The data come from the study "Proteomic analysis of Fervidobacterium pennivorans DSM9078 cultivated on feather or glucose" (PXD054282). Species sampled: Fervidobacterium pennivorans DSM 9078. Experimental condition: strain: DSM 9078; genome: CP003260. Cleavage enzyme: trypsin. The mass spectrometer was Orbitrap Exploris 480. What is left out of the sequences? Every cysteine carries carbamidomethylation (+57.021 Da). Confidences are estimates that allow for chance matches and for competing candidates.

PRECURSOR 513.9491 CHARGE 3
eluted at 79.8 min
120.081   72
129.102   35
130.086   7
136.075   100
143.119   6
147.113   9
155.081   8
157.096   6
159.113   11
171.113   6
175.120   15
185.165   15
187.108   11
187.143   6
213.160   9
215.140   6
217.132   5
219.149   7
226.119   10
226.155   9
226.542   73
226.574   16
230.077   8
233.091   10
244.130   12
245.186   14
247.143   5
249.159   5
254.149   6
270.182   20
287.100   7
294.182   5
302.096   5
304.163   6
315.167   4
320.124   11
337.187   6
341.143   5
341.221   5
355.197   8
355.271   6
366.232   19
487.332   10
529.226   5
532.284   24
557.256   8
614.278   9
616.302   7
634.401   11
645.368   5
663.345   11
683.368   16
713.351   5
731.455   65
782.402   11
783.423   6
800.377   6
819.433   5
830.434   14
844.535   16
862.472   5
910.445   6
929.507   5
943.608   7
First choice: YNDGFVLPFAIKR - 99%
Molecular formula: C74H110N18O18 | Calculated mass: 1538.8245 Da | Intensity explained: 41% | From protein: Galactokinase (Ferpe_0844, H9UBR7) | Cleavage: one end was not made by the enzyme
Identified fragments:
120.081   72 (immonium F)
129.102   35 (unknown)
130.086   7 (unknown)
136.075   100 (immonium Y)
143.119   6 (unknown)
147.113   9 (unknown)
155.081   8 (unknown)
157.096   6 (unknown)
159.113   11 (unknown)
171.113   6 (unknown)
175.120   15 (y1)
185.165   15 (unknown)
187.108   11 (unknown)
187.143   6 (unknown)
213.160   9 (unknown)
215.140   6 (unknown)
217.132   5 (unknown)
219.149   7 (unknown)
226.119   10 (unknown)
226.155   9 (unknown)
226.542   73 (unknown)
226.574   16 (unknown)
230.077   8 (unknown)
233.091   10 (unknown)
244.130   12 (unknown)
245.186   14 (unknown)
247.143   5 (unknown)
249.159   5 (unknown)
254.149   6 (unknown)
270.182   20 (unknown)
287.100   7 (int. NDG)
294.182   5 (unknown)
302.096   5 (unknown)
304.163   6 (int. GFV)
315.167   4 (unknown)
320.124   11 (int. DGF)
337.187   6 (unknown)
341.143   5 (unknown)
341.221   5 (unknown)
355.197   8 (unknown)
355.271   6 (unknown)
366.232   19 (y6^2+)
487.332   10 (y4)
529.226   5 (unknown)
532.284   24 (unknown)
557.256   8 (unknown)
614.278   9 (unknown)
616.302   7 (unknown)
634.401   11 (y5)
645.368   5 (unknown)
663.345   11 (unknown)
683.368   16 (b12^2+)
713.351   5 (unknown)
731.455   65 (y6)
782.402   11 (unknown)
783.423   6 (unknown)
800.377   6 (unknown)
819.433   5 (unknown)
830.434   14 (unknown)
844.535   16 (y7)
862.472   5 (unknown)
910.445   6 (unknown)
929.507   5 (unknown)
943.608   7 (y8)